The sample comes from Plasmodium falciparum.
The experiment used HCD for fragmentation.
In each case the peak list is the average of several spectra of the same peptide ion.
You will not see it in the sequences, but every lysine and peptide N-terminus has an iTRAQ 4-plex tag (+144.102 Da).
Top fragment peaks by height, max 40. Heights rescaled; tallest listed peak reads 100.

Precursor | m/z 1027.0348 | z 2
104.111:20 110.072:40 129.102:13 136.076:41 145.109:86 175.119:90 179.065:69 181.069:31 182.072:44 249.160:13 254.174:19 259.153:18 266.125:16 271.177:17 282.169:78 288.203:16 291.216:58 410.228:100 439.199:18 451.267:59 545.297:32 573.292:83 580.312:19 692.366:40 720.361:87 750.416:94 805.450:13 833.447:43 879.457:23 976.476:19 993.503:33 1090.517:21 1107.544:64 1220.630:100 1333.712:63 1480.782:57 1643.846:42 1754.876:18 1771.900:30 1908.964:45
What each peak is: 410.23 b2+ | 1220.63 y10+ | 750.42 y6+ | 175.12 y1+ | 720.36 b4+ | 145.11 tag ion | 573.29 b3+ | 282.17 b1+ | 1107.54 y9+ | 1333.71 y11+ | 451.27 y3+ | 1480.78 y12+ | 833.45 b5+ | 1643.85 y13+ | 136.08 imm(Y) | 110.07 imm(H) | 692.37 a4+ | 993.50 y8+ | 545.30 a3+ | 1771.90 y14+ | 879.46 y7+ | 1090.52 y9-NH3+ | 580.31 y4+ | 976.48 y8-NH3+ | 254.17 a1+ | 1754.88 y14-NH3+ | 439.20 int(QYF) | 271.18 y2-NH3+ | 288.20 y2+ | 805.45 a5+
Candidates, best first:
1. HQYFILNNEGIEYLR (99%)
Modified residues: only the fixed ones | Molecular formula: C92[13C]3H141N24[15N]O26 | Explained intensity: 81% | Cleavages seen: 13 of 14